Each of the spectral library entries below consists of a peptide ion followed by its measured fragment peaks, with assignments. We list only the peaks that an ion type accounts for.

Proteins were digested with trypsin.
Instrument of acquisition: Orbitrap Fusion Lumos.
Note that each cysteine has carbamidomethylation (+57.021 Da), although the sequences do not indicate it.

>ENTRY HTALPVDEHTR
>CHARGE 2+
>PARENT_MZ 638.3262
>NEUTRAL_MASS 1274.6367
mass/charge | abundance | Ion
--- | --- | ---
173.092 | 284 | internal TA
175.119 | 1854 | y1
211.119 | 491 | a2
221.103 | 587 | b2-H2O
239.114 | 3417 | b2
267.109 | 288 | internal EH
276.166 | 907 | y2
292.139 | 455 | b3-H2O
310.151 | 962 | b3
395.238 | 512 | a4
405.224 | 663 | b4-H2O
413.225 | 1007 | y3
423.236 | 850 | b4
427.210 | 369 | y7^2
542.267 | 3178 | y4
657.294 | 599 | y5
835.407 | 422 | y7-H2O
836.385 | 802 | y7-NH3
853.413 | 10000 | y7
966.495 | 2070 | y8
1037.532 | 6487 | y9
1138.582 | 4511 | y10
END
Estimated confidence: 0.99

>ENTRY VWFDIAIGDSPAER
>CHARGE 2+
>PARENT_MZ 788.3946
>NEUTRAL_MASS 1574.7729
mass/charge | abundance | Ion
--- | --- | ---
175.119 | 9575 | y1
242.149 | 1432 | internal AIG
258.159 | 2408 | a2
286.154 | 4084 | b2
449.182 | 2443 | internal WFD
455.228 | 1507 | y4-NH3
548.249 | 2009 | b4
559.283 | 10000 | y5
674.314 | 1458 | y6
731.333 | 7552 | y7
844.411 | 6018 | y8
915.451 | 8250 | y9
1028.533 | 4385 | y10
1143.564 | 4451 | y11
1290.633 | 7521 | y12
END
Estimated confidence: 0.99

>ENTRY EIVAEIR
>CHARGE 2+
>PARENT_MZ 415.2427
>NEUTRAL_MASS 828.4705
mass/charge | abundance | Ion
--- | --- | ---
102.055 | 344 | a1
158.093 | 448 | y1-NH3
175.119 | 1764 | y1
201.087 | 457 | internal AE
215.139 | 5542 | a2
225.124 | 498 | b2-H2O
243.134 | 855 | b2
271.177 | 1084 | y2-NH3
288.203 | 5312 | y2
300.155 | 766 | internal VAE
314.172 | 166 | internal AEI
324.192 | 557 | b3-H2O
399.235 | 293 | y3-H2O
400.222 | 229 | y3-NH3
417.245 | 2485 | y3
470.272 | 199 | y4-H2O
471.256 | 461 | y4-NH3
488.283 | 9585 | y4
569.340 | 103 | y5-H2O
570.325 | 319 | y5-NH3
587.350 | 10000 | y5
700.433 | 238 | y6
END
Estimated confidence: 0.99

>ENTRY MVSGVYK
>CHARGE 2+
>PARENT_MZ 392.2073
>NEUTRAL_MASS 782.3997
mass/charge | abundance | Ion
--- | --- | ---
104.053 | 1177 | immonium M
129.102 | 1318 | y1-H2O
130.086 | 546 | y1-NH3
136.076 | 10000 | immonium Y
147.113 | 1124 | y1
203.121 | 2272 | a2
226.119 | 219 | internal VSG-H2O
231.116 | 166 | b2
244.129 | 1038 | internal VSG
292.166 | 244 | y2-H2O
310.177 | 1669 | y2
466.265 | 207 | y4
553.297 | 1282 | y5
652.365 | 473 | y6
END
Estimated confidence: 0.99

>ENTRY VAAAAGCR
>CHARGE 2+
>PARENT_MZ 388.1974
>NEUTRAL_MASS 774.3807
mass/charge | abundance | Ion
--- | --- | ---
112.086 | 961 | immonium R-NH3
133.042 | 802 | immonium C(cam)
143.117 | 3291 | a2
171.113 | 3822 | b2
175.118 | 10000 | y1
242.149 | 1873 | b3
318.121 | 649 | y2-NH3
375.143 | 871 | y3-NH3
392.170 | 1328 | y3
446.180 | 629 | y4-NH3
463.207 | 4393 | y4
534.244 | 3691 | y5
605.281 | 5343 | y6
676.324 | 4183 | y7
END
Estimated confidence: 0.99